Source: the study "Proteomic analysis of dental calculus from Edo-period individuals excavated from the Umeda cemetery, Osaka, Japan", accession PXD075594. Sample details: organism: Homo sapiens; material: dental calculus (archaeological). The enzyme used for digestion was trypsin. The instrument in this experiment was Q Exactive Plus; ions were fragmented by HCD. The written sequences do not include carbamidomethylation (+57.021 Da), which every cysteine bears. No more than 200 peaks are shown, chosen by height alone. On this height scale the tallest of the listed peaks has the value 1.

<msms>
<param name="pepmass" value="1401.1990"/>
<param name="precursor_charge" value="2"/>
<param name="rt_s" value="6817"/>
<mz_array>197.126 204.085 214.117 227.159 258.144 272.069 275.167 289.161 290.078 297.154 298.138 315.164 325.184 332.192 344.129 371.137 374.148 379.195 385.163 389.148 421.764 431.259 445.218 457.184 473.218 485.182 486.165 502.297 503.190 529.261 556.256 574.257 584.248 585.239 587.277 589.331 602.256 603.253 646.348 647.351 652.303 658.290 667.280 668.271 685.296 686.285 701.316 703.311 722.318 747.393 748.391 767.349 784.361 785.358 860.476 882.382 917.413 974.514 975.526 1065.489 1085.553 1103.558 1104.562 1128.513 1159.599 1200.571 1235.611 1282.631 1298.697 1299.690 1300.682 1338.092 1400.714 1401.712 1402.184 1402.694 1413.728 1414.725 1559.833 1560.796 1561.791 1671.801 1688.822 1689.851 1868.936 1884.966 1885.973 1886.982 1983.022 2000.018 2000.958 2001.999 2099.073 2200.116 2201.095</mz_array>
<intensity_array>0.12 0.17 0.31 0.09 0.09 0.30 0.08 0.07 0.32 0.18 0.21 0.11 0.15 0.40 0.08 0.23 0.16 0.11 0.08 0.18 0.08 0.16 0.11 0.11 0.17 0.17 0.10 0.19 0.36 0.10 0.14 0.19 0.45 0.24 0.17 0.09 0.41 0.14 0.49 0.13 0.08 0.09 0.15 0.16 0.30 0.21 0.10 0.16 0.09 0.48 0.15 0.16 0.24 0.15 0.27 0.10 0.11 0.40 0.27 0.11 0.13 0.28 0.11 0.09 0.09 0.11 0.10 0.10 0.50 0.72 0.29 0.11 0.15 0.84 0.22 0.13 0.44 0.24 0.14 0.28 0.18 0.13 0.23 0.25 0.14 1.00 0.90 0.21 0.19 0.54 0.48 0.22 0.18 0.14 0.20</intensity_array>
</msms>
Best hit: ECVNVTVDPVQFNPVQ[+0.9840]NLTGSAVGQK [more likely than not, 80%]; alternatively ECVNVTVDPVQFN[+0.9840]PVQNLTGSAVGQK [less likely, 15%]
Localization is not certain.
Peak annotations, assuming the first: 197.126 [internal PV], 214.117 [internal VN], 258.144 [y2-17], 272.069 [b2-18], 275.167 [y2], 290.078 [b2], 315.164 [y3-17], 325.184 [internal PVQ], 332.192 [y3], 371.137 [b3-18], 374.148 [internal CVN], 389.148 [b3], 431.259 [y4], 473.218 [internal CVNV], 485.182 [b4-18], 486.165 [b4-17], 502.297 [y5], 503.190 [b4], 584.248 [b5-18], 585.239 [b5-17], 589.331 [y6], 602.256 [b5], 646.348 [y7], 647.351 [y7+i], 685.296 [b6-18], 686.285 [b6-17], 703.311 [b6], 747.393 [y8], 748.391 [y8+i], 784.361 [b7-18], 785.358 [b7-18+i], 860.476 [y9], 917.413 [b8], 974.514 [y10], 1085.553 [y11-18], 1103.558 [y11], 1104.562 [y11+i], 1299.690 [y13], 1413.728 [y14], 1414.725 [y14+i], 1560.796 [y15], 1561.791 [y15+i], 1671.801 [y16-17], 1688.822 [y16], 1884.966 [y18], 1885.973 [y18+i], 1886.982 [y18+2i], 2000.018 [y19], 2099.073 [y20], 2200.116 [y21]